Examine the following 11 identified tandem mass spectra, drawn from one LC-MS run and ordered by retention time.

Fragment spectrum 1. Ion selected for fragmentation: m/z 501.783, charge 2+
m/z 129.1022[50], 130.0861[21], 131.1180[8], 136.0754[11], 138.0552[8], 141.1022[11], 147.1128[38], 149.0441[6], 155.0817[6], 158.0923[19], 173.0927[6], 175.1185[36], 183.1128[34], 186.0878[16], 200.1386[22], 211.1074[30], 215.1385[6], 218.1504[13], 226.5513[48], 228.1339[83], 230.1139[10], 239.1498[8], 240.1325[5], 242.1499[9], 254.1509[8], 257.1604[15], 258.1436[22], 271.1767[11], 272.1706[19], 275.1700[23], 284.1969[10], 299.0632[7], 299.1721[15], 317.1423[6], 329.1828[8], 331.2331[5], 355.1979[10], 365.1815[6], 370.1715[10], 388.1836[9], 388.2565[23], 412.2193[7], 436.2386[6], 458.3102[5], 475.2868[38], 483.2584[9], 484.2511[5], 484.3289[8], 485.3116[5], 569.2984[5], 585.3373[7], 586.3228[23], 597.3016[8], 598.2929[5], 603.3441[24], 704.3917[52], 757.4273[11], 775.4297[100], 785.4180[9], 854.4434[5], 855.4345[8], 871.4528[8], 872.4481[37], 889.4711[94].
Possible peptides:
- INATQSLQK - 0.99
Explained intensity: 70% | Neutral mass: 1001.551 Da | Order taken from the database: none
Matched peaks: 129.10: y1-H2O, 130.09: y1-NH3, 147.11: y1, 155.08: int. AT-H2O, 158.09: int. NA-CO, 173.09: int. AT, 186.09: int. NA, 200.14: a2, 211.11: b2-NH3, 228.13: b2, 230.11: int. TQ, 242.15: int. LQ, 257.16: y2-H2O, 258.14: y2-NH3, 271.18: a3, 275.17: y2, 299.17: b3, 317.14: int. TQS, 329.18: int. QSL, 388.18: int. ATQS, 388.26: y3, 436.24: y8-H2O^2+, 475.29: y4, 585.34: y5-H2O, 586.32: y5-NH3, 597.30: b6-H2O, 603.34: y5, 704.39: y6, 775.43: y7, 872.45: y8-NH3, 889.47: y8

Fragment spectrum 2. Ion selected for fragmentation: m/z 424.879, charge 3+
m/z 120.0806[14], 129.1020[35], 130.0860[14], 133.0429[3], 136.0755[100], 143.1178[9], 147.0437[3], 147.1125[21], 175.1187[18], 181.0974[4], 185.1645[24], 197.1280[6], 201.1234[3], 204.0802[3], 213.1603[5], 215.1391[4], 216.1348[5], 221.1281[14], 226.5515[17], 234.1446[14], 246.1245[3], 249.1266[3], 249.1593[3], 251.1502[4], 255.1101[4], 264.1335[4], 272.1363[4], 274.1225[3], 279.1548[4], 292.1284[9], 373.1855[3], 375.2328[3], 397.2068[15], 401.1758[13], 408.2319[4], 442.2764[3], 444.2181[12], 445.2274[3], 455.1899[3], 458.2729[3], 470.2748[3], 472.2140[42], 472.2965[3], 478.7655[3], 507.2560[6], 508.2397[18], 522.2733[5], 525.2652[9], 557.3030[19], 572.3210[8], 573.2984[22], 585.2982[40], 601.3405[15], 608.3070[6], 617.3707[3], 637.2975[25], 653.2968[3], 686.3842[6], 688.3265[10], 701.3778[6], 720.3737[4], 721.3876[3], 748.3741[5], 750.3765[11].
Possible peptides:
- DREALYQYSK - 0.99
Explained intensity: 58% | Neutral mass: 1271.615 Da | Order taken from the database: D1-R2
Matched peaks: 129.10: y1-H2O, 130.09: y1-NH3, 136.08: Y immonium, 147.11: y1, 216.13: y2-H2O, 234.14: y2, 255.11: b2-NH3, 264.13: int. YQ-CO, 272.14: b2, 292.13: int. YQ, 373.19: a3, 397.21: y3, 401.18: b3, 444.22: a4, 455.19: b4-NH3, 470.27: int. REAL, 472.21: b4, 507.26: y4-H2O, 508.24: y4-NH3, 525.27: y4, 557.30: a5, 585.30: b5, 688.33: y5

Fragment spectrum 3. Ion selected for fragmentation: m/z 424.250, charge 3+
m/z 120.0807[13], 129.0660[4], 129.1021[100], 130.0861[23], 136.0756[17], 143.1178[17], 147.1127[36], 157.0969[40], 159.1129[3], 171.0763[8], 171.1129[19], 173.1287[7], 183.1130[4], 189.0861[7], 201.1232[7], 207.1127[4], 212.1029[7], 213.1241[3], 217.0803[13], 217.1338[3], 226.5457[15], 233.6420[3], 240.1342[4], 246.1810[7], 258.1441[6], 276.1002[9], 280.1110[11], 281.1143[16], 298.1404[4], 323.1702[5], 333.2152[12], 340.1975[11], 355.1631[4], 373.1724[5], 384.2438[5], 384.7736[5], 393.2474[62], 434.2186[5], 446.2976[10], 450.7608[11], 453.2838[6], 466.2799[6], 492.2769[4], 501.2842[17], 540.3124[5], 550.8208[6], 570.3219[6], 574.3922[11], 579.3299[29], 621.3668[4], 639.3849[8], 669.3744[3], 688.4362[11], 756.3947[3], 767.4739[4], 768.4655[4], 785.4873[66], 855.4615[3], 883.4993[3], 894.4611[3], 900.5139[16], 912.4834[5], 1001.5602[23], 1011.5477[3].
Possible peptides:
- LGVTDPNKLSVK - 0.99
Explained intensity: 79% | Neutral mass: 1269.728 Da | Order taken from the database: none
Matched peaks: 129.10: y1-H2O, 130.09: y1-NH3, 143.12: a2, 147.11: y1, 157.10: int. GV, 171.11: b2, 173.13: int. VT-CO, 183.11: int. VT-H2O, 189.09: int. TD-CO, 201.12: int. VT, 212.10: int. PN, 217.08: int. TD, 240.13: int. GVT-H2O, 246.18: y2, 258.14: int. GVT, 333.22: y3, 340.20: int. PNK, 373.17: int. GVTD, 384.24: y7-H2O^2+, 393.25: y7^2+, 446.30: y4, 450.76: y8^2+, 453.28: int. PNKL, 492.28: y9-H2O^2+, 501.28: y9^2+, 540.31: int. PNKLS, 550.82: y10^2+, 570.32: y11-H2O^2+, 574.39: y5, 579.33: y11^2+, 639.38: int. PNKLSV, 688.44: y6, 767.47: y7-H2O, 768.47: y7-NH3, 785.49: y7, 900.51: y8, 1001.56: y9

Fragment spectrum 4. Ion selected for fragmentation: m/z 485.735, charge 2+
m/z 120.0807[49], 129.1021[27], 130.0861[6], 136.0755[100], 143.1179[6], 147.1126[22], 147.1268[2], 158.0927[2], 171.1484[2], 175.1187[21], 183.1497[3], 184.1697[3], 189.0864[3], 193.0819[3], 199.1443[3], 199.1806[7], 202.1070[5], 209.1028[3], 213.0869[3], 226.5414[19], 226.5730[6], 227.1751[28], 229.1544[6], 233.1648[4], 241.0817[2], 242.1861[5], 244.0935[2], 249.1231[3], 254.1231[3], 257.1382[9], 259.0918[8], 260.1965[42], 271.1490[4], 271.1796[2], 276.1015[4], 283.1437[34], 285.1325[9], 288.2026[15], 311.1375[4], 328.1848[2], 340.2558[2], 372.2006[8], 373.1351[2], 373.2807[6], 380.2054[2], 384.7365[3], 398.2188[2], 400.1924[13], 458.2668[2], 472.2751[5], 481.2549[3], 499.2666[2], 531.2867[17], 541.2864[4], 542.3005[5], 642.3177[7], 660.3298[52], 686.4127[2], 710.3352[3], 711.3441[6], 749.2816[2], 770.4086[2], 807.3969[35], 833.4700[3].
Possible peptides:
- YFENEIR - 0.98
Explained intensity: 51% | Neutral mass: 969.455 Da | Order taken from the database: N4-E5
Matched peaks: 120.08: F immonium, 136.08: Y immonium, 158.09: y1-NH3, 175.12: y1, 244.09: int. EN, 283.14: a2, 288.20: y2, 311.14: b2, 373.14: int. ENE, 531.29: y4, 642.32: y5-H2O, 660.33: y5, 807.40: y6

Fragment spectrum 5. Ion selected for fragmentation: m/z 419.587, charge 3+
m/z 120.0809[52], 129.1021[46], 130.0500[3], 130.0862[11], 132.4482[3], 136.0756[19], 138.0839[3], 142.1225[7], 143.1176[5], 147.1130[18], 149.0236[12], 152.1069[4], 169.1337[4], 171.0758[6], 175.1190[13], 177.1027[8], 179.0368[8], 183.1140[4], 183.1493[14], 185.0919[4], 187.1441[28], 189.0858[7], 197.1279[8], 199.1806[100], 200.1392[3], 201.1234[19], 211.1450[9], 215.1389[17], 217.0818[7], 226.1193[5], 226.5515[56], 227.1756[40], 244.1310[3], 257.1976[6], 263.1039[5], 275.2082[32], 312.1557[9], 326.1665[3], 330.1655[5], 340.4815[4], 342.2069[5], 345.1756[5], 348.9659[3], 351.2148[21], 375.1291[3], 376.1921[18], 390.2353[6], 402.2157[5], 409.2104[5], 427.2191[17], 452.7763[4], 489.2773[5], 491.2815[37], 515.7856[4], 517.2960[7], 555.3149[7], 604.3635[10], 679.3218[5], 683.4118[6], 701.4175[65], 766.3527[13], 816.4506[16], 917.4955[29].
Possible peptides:
- LLLTDPITDKK - 0.99
Explained intensity: 65% | Neutral mass: 1255.739 Da | Order taken from the database: none
Matched peaks: 129.10: y1-H2O, 130.09: y1-NH3, 147.11: y1, 183.15: int. PI-CO, 187.14: int. LT-CO, 189.09: int. TD-CO, 197.13: int. LT-H2O, 199.18: a2, 211.15: int. PI, 215.14: int. LT, 217.08: int. TD, 227.18: b2, 244.13: int. DK, 257.20: y2-H2O, 275.21: y2, 312.16: int. LTD-H2O, 330.17: int. LTD, 342.21: y6-H2O^2+, 345.18: int. TDK, 351.21: y6^2+, 390.24: y3, 427.22: int. LTDP, 491.28: y4, 515.79: y9^2+, 555.31: int. PITDK, 604.36: y5, 683.41: y6-H2O, 701.42: y6, 816.45: y7, 917.50: y8

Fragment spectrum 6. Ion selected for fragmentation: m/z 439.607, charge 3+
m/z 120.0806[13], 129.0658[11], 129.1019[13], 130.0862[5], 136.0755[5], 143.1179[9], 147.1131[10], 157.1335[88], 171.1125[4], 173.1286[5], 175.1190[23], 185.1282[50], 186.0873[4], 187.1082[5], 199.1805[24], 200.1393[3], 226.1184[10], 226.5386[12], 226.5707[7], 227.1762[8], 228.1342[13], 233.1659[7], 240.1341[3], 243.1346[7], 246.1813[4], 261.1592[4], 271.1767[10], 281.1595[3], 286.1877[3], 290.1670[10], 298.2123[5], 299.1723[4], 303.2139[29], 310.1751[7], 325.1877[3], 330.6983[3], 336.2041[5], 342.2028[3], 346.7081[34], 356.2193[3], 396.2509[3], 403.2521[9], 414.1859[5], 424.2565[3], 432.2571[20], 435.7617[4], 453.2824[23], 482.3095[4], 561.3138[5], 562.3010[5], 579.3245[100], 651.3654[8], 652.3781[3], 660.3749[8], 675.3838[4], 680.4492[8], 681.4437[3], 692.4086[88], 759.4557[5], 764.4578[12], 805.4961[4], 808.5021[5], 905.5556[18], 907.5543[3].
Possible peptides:
- AGGIIPQVVHVVK - 0.90
Explained intensity: 16% | Neutral mass: 1315.799 Da | Order taken from the database: A1-G2
Matched peaks: 129.07: b2, 129.10: y1-H2O, 130.09: y1-NH3, 147.11: y1, 173.13: y3^2+, 186.09: b3, 246.18: y2, 271.18: a4, 281.16: b4-H2O, 299.17: b4, 453.28: y8^2+, 482.31: y4, 680.45: y6, 808.50: y7, 905.56: y8

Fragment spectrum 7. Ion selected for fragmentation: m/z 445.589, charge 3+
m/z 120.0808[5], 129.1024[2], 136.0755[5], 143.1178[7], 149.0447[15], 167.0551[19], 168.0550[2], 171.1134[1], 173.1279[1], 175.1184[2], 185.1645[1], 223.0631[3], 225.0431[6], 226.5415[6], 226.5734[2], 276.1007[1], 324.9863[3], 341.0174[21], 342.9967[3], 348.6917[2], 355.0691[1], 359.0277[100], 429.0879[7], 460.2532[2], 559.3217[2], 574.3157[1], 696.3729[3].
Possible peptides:
- GIQLNIHVIGDR - 0.90
Explained intensity: 8% | Neutral mass: 1333.745 Da | Order taken from the database: G1-I2, Q3-I6, I9-D11
Matched peaks: 143.12: a2, 171.11: b2, 175.12: y1, 348.69: y6^2+, 460.25: y4, 559.32: y5, 574.32: y10-NH3^2+, 696.37: y6

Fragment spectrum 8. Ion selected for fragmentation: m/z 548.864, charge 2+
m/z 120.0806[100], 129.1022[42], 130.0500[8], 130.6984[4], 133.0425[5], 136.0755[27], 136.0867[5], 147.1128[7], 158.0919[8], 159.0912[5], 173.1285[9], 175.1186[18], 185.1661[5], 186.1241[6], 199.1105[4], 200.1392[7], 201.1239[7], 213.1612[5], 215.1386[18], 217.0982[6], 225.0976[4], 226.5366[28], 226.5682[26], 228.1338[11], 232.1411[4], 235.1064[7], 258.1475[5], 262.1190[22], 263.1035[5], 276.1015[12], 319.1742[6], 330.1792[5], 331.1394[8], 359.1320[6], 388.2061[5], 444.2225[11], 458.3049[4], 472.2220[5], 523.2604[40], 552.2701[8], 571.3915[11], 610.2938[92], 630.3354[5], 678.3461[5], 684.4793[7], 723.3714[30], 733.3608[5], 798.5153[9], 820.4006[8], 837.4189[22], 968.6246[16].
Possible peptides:
- KGLNLILIGR - 0.90
Explained intensity: 12% | Neutral mass: 1095.713 Da | Order taken from the database: none
Matched peaks: 158.09: y1-NH3, 175.12: y1, 186.12: b2, 232.14: y2, 458.30: y4, 571.39: y5, 684.48: y6, 798.52: y7, 968.62: y9

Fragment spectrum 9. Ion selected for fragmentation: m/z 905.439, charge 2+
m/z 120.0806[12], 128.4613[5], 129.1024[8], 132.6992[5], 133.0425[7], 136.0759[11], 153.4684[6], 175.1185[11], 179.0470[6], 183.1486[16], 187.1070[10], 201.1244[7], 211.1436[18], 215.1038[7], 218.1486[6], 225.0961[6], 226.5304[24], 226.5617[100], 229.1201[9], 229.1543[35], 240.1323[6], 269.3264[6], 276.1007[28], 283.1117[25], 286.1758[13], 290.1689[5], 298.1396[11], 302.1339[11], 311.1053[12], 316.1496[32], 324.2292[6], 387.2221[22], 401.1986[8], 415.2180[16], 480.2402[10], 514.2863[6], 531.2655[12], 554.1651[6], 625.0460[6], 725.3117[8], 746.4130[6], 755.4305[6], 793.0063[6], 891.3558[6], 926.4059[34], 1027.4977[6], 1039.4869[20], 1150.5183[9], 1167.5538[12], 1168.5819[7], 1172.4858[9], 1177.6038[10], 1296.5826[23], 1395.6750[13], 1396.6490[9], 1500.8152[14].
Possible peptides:
- LSDVVEQISNNMDFAK - 0.99
Explained intensity: 34% | Neutral mass: 1808.863 Da | Order taken from the database: L1-S2, S9-M12, D13-F14, A15-K16
Matched peaks: 120.08: F immonium, 129.10: y1-H2O, 201.12: b2, 218.15: y2, 298.14: b3-H2O, 302.13: int. SDV, 316.15: b3, 387.22: a4, 415.22: b4, 480.24: y4, 514.29: b5, 926.41: y8, 1039.49: y9, 1150.52: y10-NH3, 1167.55: y10, 1296.58: y11, 1395.68: y12

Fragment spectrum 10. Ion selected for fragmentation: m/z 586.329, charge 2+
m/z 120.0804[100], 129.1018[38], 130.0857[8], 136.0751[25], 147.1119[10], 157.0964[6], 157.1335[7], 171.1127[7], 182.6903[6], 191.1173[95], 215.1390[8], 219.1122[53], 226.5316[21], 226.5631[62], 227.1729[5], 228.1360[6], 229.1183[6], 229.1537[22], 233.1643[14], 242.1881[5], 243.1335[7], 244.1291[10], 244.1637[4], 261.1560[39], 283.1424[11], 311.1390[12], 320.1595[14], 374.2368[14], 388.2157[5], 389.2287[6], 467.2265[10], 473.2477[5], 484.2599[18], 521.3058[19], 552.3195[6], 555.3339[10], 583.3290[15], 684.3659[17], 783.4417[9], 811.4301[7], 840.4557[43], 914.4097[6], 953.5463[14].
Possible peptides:
- AFLGVYFINK - 0.99
Explained intensity: 69% | Neutral mass: 1170.643 Da | Order taken from the database: A1-F2
Matched peaks: 120.08: F immonium, 129.10: y1-H2O, 130.09: y1-NH3, 136.08: Y immonium, 147.11: y1, 157.10: int. GV, 171.11: int. LG, 191.12: a2, 219.11: b2, 244.13: y2-NH3, 261.16: y2, 283.14: int. YF-CO, 311.14: int. YF, 320.16: int. GVY, 374.24: y3, 467.23: int. GVYF, 521.31: y4, 684.37: y5, 783.44: y6, 840.46: y7, 953.55: y8

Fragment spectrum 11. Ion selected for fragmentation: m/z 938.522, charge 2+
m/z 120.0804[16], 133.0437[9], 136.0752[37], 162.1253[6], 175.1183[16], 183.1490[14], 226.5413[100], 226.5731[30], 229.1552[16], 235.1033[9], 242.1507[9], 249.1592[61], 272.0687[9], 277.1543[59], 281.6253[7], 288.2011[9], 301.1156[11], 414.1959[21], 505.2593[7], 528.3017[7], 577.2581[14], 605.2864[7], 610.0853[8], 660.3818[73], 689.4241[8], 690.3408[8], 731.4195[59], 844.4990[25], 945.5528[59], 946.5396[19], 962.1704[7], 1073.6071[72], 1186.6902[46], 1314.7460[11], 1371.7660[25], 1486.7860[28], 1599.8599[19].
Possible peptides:
- IYIDGQLQTLAPFQLR - 0.99
Explained intensity: 71% | Neutral mass: 1875.029 Da | Order taken from the database: I1-Y2, P12-Q14
Matched peaks: 120.08: F immonium, 136.08: Y immonium, 175.12: y1, 242.15: int. QL, 249.16: a2, 277.15: b2, 288.20: y2, 414.20: int. IDGQ, 505.26: b4, 528.30: y9-H2O^2+, 660.38: y5, 690.34: b6, 731.42: y6, 844.50: y7, 945.55: y8, 1073.61: y9, 1186.69: y10, 1314.75: y11, 1371.77: y12, 1486.79: y13, 1599.86: y14

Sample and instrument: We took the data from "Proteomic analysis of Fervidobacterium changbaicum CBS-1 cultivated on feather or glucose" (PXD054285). The analysed material came from Fervidobacterium changbaicum. Bead-beating protein extraction, short SDS-PAGE migration, single band excision, cysteine alkylation, trypsin digestion; Exploris 480 data-dependent acquisition, label-free spectral counting. Proteins were cut into peptides with trypsin. Tandem mass spectra were obtained on Orbitrap Exploris 480.